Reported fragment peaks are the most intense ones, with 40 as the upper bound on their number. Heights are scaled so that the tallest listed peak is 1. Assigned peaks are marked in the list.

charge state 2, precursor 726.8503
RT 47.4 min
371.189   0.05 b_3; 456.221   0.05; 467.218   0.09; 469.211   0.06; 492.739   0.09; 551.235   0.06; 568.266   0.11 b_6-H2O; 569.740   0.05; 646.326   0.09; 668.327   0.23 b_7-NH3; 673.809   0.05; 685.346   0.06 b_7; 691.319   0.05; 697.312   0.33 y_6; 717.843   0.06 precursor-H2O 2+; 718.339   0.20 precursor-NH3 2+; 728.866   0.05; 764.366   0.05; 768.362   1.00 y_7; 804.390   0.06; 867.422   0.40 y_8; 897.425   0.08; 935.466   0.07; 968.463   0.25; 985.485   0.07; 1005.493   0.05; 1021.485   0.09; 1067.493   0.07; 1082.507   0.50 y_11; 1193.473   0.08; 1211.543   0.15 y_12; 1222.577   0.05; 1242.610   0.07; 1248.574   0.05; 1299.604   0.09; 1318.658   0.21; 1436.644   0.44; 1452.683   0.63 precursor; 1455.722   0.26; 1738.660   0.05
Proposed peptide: LQEASGVADALQAR with an aluminium ion in place of three protons (+23.958 Da); the site is not settled - 0.40
Neutral mass: 1451.686 Da

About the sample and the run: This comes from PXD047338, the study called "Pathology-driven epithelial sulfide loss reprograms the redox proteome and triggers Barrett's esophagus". Biological source: Homo sapiens. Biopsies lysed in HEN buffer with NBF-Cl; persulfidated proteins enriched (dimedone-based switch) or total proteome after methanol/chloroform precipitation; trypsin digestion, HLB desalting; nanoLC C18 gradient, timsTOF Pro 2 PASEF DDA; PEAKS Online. The sample: material: esophageal biopsy. Proteolysis was carried out with trypsin. Spectrometer: timsTOF Pro 2.